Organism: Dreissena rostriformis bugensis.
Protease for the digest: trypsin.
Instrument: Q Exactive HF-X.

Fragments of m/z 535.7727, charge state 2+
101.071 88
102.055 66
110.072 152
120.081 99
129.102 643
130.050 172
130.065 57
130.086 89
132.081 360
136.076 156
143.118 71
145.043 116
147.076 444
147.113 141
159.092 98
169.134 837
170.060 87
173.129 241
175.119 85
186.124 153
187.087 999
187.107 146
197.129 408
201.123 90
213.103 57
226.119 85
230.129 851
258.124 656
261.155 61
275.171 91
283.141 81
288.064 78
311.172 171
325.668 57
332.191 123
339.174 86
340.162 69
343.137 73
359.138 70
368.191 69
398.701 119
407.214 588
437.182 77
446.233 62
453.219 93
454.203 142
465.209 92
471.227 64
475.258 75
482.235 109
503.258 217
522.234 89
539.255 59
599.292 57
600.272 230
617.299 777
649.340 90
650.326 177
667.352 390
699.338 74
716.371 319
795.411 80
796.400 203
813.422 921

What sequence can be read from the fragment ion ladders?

Neutral precursor mass: 1069.531 Da, from m/z 535.7727 at charge 2+.

y series, reading in from the C-terminus, initial value water plus a proton (19.018):
y1 147.076: +128.058 = Q
y2 275.171: +128.095 = K
y3 332.191: +57.020 = G
y4 446.233: +114.042 = N
y5 503.258: +57.025 = G
y6 617.299: +114.041 = N
y7 716.371: +99.072 = V
y8 813.422: +97.051 = P
From the final y ion to the full peptide (MH+): 257.12 = a mass that would fit A + W, or E + Q

Partial sequence: (257.12 Da)PVNGNGKQ.

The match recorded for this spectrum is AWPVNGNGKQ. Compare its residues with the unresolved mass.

AW accounts for the 257.12 gap (calc. 257.116).
Whole peptide: calculated 1069.530 Da, measured 1069.531.

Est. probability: 99%
Peak assignments:
- 101.071: imm. Q
- 130.050: y1-NH3
- 147.076: y1
- 159.092: imm. W
- 169.134: int. PV-CO
- 186.124: int. GK
- 197.129: int. PV
- 230.129: a2
- 258.124: b2
- 275.171: y2
- 311.172: int. PVN
- 332.191: y3
- 343.137: int. NGNG
- 368.191: int. PVNG
- 398.701: y8-NH3 2+
- 407.214: y8 2+
- 446.233: y4
- 482.235: int. PVNGN
- 503.258: y5
- 539.255: int. PVNGNG
- 600.272: y6-NH3
- 617.299: y6
- 699.338: y7-NH3
- 716.371: y7
- 796.400: y8-NH3
- 813.422: y8